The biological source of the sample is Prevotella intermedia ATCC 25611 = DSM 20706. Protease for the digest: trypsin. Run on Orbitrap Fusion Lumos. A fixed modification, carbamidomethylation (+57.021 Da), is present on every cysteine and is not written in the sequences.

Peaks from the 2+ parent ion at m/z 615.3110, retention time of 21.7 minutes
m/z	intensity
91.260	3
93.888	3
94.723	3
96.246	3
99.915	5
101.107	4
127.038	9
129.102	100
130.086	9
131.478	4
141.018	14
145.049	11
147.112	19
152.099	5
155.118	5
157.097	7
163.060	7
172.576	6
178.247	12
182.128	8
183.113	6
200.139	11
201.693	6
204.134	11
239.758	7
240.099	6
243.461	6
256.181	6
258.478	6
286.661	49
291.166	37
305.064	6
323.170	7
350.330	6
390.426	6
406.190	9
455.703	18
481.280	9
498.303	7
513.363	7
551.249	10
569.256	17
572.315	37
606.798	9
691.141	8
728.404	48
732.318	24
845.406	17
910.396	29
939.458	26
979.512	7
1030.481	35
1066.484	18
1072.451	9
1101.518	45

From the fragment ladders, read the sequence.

The neutral mass calculated from the precursor m/z 615.3110 and charge 2+ is 1228.607 Da.

Take water plus a proton (19.018) as the start and read the y series from the C-terminus:
y1 147.112: +128.094 = K
y2 204.134: +57.022 = G
y3 291.166: +87.032 = S
y4 406.190: +115.024 = D
y5 569.256: +163.066 = Y
y6 732.318: +163.062 = Y
y7 845.406: +113.088 = L/I
y9 1030.481: +185.075 = possibly A + N, or G + Q
y10 1101.518: +71.037 = A
Last y -> MH+ (whole peptide): 128.10 = K

b series, N-terminal residue first, counted from a proton (1.007):
b2 200.139: +199.132 = possibly A + K
b? 498.303: +298.164 = a stretch that the mass alone does not identify
b? 939.458: +441.155 = a stretch that the mass alone does not identify
The last b ion falls 272.15 short of MH+ minus water, which corresponds to a stretch that the mass alone does not identify

Partial sequence: KA<185.075>LYYDSGK. Mass does not tell L from I, so L stands for either.

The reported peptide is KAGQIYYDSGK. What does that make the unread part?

The gap of 185.075 is GQ, calculated 185.080.
The whole peptide comes to 1228.609 Da, against 1228.607 measured.

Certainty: near certain, 99%
Fragment assignments: a1 (101.107), y1-H2O (129.102), y1-NH3 (130.086), y1 (147.112), b2-H2O (182.128), b2-NH3 (183.113), b2 (200.139), y2 (204.134), y3 (291.166), y4 (406.190), b5-NH3 (481.280), b5 (498.303), y5-H2O (551.249), y5 (569.256), prec-NH3^2+ (606.798), y6 (732.318), y7 (845.406), b8 (939.458), y9 (1030.481), b10-NH3 (1066.484), y10 (1101.518)